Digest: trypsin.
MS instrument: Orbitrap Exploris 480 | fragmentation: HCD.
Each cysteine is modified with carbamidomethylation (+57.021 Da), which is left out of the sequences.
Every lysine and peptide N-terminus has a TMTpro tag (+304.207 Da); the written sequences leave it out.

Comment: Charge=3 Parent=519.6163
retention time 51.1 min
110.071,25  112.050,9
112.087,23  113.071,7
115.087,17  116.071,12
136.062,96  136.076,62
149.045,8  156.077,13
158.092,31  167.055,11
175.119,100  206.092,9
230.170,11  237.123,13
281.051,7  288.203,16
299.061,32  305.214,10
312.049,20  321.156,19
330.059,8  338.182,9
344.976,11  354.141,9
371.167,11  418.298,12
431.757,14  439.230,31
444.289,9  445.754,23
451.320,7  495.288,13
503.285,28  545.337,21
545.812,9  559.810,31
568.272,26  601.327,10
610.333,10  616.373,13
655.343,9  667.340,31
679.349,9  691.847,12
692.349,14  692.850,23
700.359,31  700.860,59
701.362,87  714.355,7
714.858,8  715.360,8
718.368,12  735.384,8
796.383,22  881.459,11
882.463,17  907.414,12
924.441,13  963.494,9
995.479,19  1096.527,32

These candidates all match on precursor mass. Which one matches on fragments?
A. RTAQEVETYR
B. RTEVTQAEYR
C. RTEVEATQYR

Best fit: A
Matched ions (b and y): 13 for A, 6 for B and 5 for C.

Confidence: confident, 99%
Labelled peaks:
ion	m/z
immonium R-NH3	112.087
immonium Y	136.076
y1-NH3	158.092
y1	175.119
cleaved tag	305.214
y2-NH3	321.156
y2	338.182
y3	439.230
b5^2	445.754
b6^2	495.288
b2-NH3	545.337
b7^2	559.810
y4	568.272
b8-H2O^2	601.327
b8^2	610.333
b3-NH3	616.373
y5	667.340
y6	796.383
y7-NH3	907.414
y7	924.441
y8	995.479
y9	1096.527